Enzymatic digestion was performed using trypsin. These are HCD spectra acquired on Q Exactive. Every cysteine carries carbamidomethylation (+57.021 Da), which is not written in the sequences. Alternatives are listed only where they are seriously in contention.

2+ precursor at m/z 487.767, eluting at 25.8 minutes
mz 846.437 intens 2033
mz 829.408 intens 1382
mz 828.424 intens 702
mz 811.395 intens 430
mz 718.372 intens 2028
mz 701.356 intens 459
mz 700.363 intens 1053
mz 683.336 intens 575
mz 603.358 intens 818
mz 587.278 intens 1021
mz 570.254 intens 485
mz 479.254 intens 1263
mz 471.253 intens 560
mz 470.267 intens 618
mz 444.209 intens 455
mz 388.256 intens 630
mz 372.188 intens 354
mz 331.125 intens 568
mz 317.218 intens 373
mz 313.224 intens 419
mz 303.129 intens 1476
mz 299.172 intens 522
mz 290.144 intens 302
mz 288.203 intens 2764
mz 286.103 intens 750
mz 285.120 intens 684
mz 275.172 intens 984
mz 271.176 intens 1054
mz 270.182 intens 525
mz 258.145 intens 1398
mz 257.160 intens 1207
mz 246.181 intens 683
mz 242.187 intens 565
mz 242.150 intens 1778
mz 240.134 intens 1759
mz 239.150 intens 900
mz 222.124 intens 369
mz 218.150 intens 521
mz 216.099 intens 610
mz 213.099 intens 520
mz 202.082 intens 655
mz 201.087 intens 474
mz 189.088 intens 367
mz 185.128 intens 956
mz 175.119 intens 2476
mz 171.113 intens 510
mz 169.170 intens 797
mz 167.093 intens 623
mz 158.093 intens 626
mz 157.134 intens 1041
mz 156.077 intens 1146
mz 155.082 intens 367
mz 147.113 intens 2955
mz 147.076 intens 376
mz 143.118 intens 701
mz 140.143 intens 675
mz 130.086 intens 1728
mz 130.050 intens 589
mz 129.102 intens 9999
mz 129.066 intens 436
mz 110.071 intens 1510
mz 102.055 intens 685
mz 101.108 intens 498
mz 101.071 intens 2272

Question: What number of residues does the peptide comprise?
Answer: 8 amino acid residues.

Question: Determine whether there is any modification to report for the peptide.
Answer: No, there is none to report.

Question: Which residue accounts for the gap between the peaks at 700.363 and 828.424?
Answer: Gap: 128.061 | Match: glutamine (Q) | Residue mass: 128.059

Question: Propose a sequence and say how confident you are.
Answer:
1. KQDSQLQK, probability 0.99

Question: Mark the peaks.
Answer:
* 147.11 = y_1+
* 275.17 = y_2+
* 388.26 = y_3+
* 718.37 = y_6+
* 846.44 = y_7+
* 257.16 = b_2+
* 372.19 = b_3+
* 587.28 = b_5+
* 700.36 = b_6+
* 828.42 = b_7+
* 129.10 = y_1-H2O+
* 130.09 = y_1-NH3+
* 258.15 = y_2-NH3+
* 701.36 = y_6-NH3+
* 829.41 = y_7-NH3+
* 239.15 = b_2-H2O+
* 240.13 = b_2-NH3+
* 570.25 = b_5-NH3+
* 683.34 = b_6-NH3+
* 811.40 = b_7-NH3+
* 101.11 = a_1+
* 479.25 = parent-NH3++
* 331.13 = internal QDS
* 444.21 = internal DSQL
* 101.07 = immonium Q

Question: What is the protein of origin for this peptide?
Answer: Zinc-alpha-2-glycoprotein (AZGP1, P25311), residues 84 to 91.

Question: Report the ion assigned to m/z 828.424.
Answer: The annotation at m/z 828.424 is b_7+, which stands for the first 7 residues (KQDSQLQ), charge 1+.

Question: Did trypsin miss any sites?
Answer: Yes, 1; the enzyme did not cut after K1.

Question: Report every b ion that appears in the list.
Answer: b2, b3, b5, b6 and b7.